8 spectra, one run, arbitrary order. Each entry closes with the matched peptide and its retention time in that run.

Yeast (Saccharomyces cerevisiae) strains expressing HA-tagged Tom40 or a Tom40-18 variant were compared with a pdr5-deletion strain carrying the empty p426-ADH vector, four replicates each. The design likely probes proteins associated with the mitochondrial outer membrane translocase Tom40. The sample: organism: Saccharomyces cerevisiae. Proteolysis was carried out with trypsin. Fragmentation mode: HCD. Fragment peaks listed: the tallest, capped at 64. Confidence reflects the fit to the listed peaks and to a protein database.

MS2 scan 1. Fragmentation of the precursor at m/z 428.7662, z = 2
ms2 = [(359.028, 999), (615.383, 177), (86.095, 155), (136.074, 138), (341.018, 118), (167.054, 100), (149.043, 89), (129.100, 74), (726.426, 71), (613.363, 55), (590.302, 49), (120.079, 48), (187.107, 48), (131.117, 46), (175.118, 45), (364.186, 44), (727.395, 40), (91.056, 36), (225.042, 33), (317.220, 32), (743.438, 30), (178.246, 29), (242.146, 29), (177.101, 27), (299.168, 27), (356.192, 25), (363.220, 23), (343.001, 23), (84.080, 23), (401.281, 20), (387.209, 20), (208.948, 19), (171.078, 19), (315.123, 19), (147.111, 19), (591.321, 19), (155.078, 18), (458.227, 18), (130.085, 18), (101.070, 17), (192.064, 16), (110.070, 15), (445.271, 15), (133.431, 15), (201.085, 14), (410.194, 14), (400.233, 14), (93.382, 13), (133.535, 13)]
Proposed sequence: LQGLQGLK
How sure: 99%
Fragment ions: [(147.11, "y1"), (317.22, "y3"), (445.27, "y4"), (615.38, "y6"), (743.44, "y7"), (242.15, "b2"), (299.17, "b3"), (129.10, "y1-H2O"), (130.09, "y1-NH3"), (726.43, "y7-NH3"), (84.08, "K-NH3 immonium"), (86.10, "L/I immonium"), (101.07, "Q immonium")]
Elution time: 70.6 minutes

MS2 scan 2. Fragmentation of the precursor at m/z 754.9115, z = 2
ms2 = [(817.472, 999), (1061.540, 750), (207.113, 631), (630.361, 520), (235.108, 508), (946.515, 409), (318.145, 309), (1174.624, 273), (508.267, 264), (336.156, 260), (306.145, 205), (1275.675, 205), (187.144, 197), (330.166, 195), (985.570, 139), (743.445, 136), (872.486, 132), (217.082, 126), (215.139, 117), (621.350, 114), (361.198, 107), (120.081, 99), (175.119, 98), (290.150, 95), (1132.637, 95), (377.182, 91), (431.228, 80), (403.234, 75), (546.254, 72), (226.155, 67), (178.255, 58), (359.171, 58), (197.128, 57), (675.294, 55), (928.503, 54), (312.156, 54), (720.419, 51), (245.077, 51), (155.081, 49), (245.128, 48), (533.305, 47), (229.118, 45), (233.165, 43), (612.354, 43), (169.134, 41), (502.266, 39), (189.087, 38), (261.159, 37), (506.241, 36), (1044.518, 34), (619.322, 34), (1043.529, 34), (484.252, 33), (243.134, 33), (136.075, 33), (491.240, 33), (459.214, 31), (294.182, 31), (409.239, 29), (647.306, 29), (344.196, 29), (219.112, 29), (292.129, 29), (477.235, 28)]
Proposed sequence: SFAAFLELPPAAFK
How sure: 99%
Fragment ions: [(294.18, "y2"), (533.31, "y5"), (630.36, "y6"), (743.45, "y7"), (872.49, "y8"), (985.57, "y9"), (1132.64, "y10"), (235.11, "b2"), (306.15, "b3"), (377.18, "b4"), (359.17, "b4-H2O"), (506.24, "b5-H2O"), (619.32, "b6-H2O"), (207.11, "a2"), (290.15, "internal FAA"), (403.23, "internal AAFL"), (484.25, "internal PPAAF"), (120.08, "F immonium")]
Elution time: 107.7 minutes

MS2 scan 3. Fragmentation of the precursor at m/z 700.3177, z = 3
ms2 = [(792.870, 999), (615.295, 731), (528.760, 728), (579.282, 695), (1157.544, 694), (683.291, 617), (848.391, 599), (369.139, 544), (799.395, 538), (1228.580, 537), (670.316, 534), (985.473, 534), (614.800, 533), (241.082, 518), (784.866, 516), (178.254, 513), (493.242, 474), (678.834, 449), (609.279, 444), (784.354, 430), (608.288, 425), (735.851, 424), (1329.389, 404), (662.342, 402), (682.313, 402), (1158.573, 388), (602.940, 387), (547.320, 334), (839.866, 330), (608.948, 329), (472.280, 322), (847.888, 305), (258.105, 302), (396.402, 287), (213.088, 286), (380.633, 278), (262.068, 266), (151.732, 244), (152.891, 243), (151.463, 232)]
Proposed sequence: EEQQNNQATAGEHDASITR
How sure: 99%
Fragment ions: [(547.32, "y5"), (662.34, "y6"), (799.40, "y7"), (985.47, "y9"), (493.24, "y9^2+"), (528.76, "y10^2+"), (1157.54, "y11"), (579.28, "y11^2+"), (1228.58, "y12"), (614.80, "y12^2+"), (678.83, "y13^2+"), (735.85, "y14^2+"), (792.87, "y15^2+"), (670.32, "y13-NH3^2+"), (784.35, "y15-NH3^2+"), (847.89, "y16-H2O^2+"), (848.39, "y16-NH3^2+"), (241.08, "b2-H2O"), (369.14, "b3-H2O")]
Elution time: 48.7 minutes

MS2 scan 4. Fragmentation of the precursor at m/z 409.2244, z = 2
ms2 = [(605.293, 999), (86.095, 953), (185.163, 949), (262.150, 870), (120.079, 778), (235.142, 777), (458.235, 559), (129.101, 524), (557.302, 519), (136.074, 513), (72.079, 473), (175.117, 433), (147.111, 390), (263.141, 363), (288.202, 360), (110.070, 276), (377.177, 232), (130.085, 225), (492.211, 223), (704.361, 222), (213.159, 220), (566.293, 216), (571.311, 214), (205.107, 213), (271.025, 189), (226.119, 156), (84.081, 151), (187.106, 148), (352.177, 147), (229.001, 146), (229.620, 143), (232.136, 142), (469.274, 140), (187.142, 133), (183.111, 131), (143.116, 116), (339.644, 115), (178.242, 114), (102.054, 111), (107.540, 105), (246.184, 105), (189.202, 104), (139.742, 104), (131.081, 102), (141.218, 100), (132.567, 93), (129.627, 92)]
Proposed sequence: IVIDDSR
How sure: 99%
Fragment ions: [(175.12, "y1"), (262.15, "y2"), (377.18, "y3"), (492.21, "y4"), (605.29, "y5"), (704.36, "y6"), (213.16, "b2"), (185.16, "a2"), (72.08, "V immonium"), (86.10, "L/I immonium")]
Elution time: 56.7 minutes

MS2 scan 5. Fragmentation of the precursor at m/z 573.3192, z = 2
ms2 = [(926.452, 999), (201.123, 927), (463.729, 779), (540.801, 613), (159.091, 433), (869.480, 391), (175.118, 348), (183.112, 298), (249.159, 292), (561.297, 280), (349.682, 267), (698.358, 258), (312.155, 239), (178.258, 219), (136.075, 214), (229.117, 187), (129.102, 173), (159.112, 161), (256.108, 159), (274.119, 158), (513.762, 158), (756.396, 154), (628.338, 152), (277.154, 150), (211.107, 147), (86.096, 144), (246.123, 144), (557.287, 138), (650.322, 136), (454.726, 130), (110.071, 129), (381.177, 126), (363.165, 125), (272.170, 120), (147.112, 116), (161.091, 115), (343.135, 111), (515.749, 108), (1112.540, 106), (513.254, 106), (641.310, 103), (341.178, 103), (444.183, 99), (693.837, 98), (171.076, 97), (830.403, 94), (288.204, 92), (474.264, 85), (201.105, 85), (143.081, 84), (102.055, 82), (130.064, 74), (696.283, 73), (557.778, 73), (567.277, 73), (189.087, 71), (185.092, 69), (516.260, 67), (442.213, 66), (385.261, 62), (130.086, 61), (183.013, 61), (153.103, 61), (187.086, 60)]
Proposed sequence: YILQNELPR
How sure: 99%
Fragment ions: [(175.12, "y1"), (272.17, "y2"), (628.34, "y5"), (756.40, "y6"), (869.48, "y7"), (277.15, "b2"), (249.16, "a2"), (86.10, "L/I immonium"), (102.06, "E immonium"), (136.08, "Y immonium")]
Looks chimeric with: EVTSWSVPMHSAIDR (3+), giving b2 229.12, y4 474.26, y5 561.30, y6 698.36, y8 926.45, y10 1112.54
Elution time: 81.2 minutes

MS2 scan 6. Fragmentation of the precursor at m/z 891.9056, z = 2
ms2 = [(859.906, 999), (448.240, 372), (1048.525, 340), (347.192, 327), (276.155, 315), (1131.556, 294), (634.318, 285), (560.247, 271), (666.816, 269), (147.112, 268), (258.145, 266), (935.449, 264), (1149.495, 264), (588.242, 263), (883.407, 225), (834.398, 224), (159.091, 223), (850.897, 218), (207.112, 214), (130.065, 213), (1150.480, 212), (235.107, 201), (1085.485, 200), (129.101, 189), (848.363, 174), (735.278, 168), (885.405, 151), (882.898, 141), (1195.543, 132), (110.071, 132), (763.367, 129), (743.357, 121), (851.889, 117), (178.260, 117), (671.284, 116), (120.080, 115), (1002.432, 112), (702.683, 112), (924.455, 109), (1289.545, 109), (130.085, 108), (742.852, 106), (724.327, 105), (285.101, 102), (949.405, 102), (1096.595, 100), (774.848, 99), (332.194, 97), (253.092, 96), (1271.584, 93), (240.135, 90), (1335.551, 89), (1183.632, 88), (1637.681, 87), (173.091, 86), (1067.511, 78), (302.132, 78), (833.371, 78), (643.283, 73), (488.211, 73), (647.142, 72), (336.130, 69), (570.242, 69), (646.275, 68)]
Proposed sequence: SFTDHM(ox)LTAEWTAEK
How sure: 99%
Fragment ions: [(147.11, "y1"), (276.16, "y2"), (347.19, "y3"), (448.24, "y4"), (634.32, "y5"), (763.37, "y6"), (834.40, "y7"), (935.45, "y8"), (1048.53, "y9"), (666.82, "y11^2+"), (724.33, "y12^2+"), (774.85, "y13^2+"), (235.11, "b2"), (588.24, "b5"), (735.28, "b6"), (848.36, "b7"), (949.41, "b8"), (1149.50, "b10"), (1335.55, "b11"), (129.10, "y1-H2O"), (130.09, "y1-NH3"), (258.15, "y2-H2O"), (742.85, "y13-CH4SO^2+"), (885.41, "b8-CH4SO"), (1002.43, "b9-H2O"), (1085.49, "b10-CH4SO"), (207.11, "a2"), (560.25, "a5"), (859.91, "p-CH4SO^2+"), (882.90, "p-H2O^2+"), (173.09, "internal TA"), (253.09, "internal DH"), (285.10, "internal HM(ox)"), (302.13, "internal TAE"), (488.21, "internal TAEW"), (110.07, "H immonium"), (120.08, "F immonium"), (159.09, "W immonium"), (743.36, "y13-CH4SO^2+ isotope"), (883.41, "p-H2O^2+ isotope")]
Elution time: 79.5 minutes

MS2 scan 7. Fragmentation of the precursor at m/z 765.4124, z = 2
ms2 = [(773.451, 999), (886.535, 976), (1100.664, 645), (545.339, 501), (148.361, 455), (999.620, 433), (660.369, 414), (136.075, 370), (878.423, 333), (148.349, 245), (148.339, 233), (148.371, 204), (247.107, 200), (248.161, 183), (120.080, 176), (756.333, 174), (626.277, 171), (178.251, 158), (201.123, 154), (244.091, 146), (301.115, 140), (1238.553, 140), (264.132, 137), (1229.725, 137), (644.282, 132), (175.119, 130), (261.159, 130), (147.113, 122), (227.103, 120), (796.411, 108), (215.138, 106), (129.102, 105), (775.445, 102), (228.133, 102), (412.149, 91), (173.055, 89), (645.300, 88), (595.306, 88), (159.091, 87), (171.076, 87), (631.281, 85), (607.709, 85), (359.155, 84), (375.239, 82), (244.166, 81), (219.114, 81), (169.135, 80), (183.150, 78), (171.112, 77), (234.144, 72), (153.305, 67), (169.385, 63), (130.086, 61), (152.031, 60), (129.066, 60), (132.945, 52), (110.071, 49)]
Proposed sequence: GDAGETLILDGLTVR
How sure: 99%
Fragment ions: [(175.12, "y1"), (375.24, "y3"), (545.34, "y5"), (660.37, "y6"), (773.45, "y7"), (886.54, "y8"), (999.62, "y9"), (1100.66, "y10"), (1229.73, "y11"), (173.06, "b2"), (244.09, "b3"), (301.12, "b4"), (644.28, "b7"), (412.15, "b5-H2O"), (626.28, "b7-H2O"), (129.07, "internal AG"), (171.11, "internal GL"), (201.12, "internal TV"), (215.14, "internal TL"), (359.16, "internal AGET")]
Elution time: 101.9 minutes

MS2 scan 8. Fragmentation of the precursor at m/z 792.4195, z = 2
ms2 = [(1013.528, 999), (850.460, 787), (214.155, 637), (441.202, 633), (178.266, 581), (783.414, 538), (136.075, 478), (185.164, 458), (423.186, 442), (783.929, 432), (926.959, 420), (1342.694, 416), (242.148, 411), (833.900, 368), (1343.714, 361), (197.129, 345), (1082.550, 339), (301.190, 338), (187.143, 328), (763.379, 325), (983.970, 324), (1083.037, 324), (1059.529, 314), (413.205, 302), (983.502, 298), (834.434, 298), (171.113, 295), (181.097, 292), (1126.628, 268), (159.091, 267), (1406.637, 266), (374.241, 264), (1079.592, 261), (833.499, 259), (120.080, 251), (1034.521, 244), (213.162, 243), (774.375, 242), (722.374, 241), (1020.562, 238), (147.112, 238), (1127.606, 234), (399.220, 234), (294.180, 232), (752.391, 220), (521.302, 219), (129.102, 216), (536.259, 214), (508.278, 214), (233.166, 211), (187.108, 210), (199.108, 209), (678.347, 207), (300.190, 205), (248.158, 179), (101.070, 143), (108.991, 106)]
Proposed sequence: QLDTLYSEIFNLK
How sure: 99%
Fragment ions: [(147.11, "y1"), (374.24, "y3"), (521.30, "y4"), (850.46, "y7"), (1013.53, "y8"), (1126.63, "y9"), (1342.69, "y11"), (242.15, "b2"), (129.10, "y1-H2O"), (441.20, "b4-NH3"), (101.07, "a1"), (214.16, "a2"), (783.41, "p-H2O^2+"), (120.08, "F immonium"), (136.08, "Y immonium")]
Elution time: 107.6 minutes